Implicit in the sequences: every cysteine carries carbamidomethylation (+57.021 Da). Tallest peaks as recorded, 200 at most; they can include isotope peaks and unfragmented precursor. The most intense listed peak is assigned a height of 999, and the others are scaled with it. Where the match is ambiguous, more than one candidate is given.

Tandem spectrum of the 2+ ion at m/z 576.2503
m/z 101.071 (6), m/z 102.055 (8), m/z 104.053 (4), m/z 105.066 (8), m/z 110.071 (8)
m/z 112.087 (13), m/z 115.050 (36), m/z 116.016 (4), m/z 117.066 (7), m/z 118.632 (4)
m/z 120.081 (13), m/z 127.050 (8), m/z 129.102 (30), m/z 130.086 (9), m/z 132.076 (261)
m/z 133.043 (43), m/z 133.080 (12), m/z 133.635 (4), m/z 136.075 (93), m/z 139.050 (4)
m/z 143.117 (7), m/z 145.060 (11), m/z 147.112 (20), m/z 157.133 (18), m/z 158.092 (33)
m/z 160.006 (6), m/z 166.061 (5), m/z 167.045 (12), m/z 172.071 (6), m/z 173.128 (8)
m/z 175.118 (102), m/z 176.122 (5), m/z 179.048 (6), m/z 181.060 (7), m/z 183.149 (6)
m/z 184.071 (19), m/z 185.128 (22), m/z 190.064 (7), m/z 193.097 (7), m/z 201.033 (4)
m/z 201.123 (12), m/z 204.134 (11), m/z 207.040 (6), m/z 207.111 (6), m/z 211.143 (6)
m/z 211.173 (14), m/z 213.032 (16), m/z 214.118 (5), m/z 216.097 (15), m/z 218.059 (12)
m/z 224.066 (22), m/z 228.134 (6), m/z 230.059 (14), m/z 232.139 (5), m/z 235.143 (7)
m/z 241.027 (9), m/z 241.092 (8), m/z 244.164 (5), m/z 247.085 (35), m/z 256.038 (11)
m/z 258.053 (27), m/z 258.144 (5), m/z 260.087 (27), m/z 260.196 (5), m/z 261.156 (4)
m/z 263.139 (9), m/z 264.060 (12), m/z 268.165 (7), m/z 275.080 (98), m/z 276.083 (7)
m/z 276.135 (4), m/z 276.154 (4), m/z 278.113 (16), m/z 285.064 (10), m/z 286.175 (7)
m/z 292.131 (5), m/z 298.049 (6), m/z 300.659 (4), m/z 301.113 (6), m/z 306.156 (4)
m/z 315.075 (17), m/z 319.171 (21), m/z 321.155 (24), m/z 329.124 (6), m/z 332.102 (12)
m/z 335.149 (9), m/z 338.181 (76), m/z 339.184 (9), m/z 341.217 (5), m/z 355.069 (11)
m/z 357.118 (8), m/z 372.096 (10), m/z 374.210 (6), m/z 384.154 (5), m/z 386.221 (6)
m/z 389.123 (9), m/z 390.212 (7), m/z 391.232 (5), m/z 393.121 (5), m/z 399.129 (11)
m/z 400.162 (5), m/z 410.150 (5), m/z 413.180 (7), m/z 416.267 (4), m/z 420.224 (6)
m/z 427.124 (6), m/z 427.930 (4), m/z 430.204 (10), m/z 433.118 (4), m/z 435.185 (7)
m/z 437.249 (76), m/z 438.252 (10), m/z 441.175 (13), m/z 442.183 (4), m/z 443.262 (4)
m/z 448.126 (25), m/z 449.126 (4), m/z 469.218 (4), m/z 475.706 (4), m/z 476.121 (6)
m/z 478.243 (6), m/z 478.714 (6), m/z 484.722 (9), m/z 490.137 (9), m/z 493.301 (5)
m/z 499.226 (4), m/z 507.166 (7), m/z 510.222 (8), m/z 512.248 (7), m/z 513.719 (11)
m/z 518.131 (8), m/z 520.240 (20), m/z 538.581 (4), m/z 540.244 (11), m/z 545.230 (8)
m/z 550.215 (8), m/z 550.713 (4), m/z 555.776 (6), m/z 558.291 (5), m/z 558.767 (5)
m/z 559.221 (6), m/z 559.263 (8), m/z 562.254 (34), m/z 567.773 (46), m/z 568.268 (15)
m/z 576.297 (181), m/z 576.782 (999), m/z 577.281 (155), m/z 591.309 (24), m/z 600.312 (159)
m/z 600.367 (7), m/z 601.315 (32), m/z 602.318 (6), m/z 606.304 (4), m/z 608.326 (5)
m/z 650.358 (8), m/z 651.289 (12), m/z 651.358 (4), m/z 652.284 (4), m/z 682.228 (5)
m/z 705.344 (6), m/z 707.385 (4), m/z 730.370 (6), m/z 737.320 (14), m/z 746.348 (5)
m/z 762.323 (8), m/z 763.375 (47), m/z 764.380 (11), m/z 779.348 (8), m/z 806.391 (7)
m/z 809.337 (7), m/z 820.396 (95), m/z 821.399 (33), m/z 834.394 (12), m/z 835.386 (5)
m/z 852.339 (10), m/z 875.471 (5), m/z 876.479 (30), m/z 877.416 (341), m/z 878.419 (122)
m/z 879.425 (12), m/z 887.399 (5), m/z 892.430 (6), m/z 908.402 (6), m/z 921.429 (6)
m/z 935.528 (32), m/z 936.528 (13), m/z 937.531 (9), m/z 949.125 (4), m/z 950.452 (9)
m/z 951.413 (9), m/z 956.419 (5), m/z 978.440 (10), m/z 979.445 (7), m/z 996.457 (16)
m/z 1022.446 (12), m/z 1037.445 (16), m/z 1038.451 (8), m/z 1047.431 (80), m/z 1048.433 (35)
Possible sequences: {"NCGGYYVYR": 0.99}
Mods: only the fixed ones | Molecular formula: C51H70N14O15S | Share of listed intensity explained: 36% | Bond coverage: 8 of 8 | Protein: Uncharacterized protein LOC116303469 (LOC116303469, A0A6P8IRK1) | Observed mass: 1150.486 Da | Order taken from the database: none
Peak assignments: 112.087 [immonium R-NH3], 115.050 [internal GG], 133.043 [immonium C(cam)], 136.075 [immonium Y], 158.092 [y1-NH3], 175.118 [y1], 176.122 [y1+i], 190.064 [internal CG-CO], 218.059 [internal CG], 235.143 [internal YV-CO], 247.085 [a2], 258.053 [b2-NH3], 263.139 [internal YV], 275.080 [b2], 276.083 [b2+i], 278.113 [internal GGY], 300.659 [y4^2], 315.075 [b3-NH3], 321.155 [y2-NH3], 332.102 [b3], 338.181 [y2], 339.184 [y2+i], 372.096 [b4-NH3], 384.154 [internal GYY], 389.123 [b4], 420.224 [y3-NH3], 437.249 [y3], 438.252 [y3+i], 441.175 [internal GGYY], 600.312 [y4], 601.315 [y4+i], 602.318 [y4+2i], 746.348 [y5-NH3], 763.375 [y5], 764.380 [y5+i], 820.396 [y6], 821.399 [y6+i], 877.416 [y7], 878.419 [y7+i], 879.425 [y7+2i], 1037.445 [y8], 1038.451 [y8+i]

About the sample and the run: organism=Actinia fragacea. Sample details: material: nematocysts; extract: SDT buffer protein extract, trypsin digest. Peptides were generated by digestion with trypsin. Instrument for these spectra: Q Exactive HF.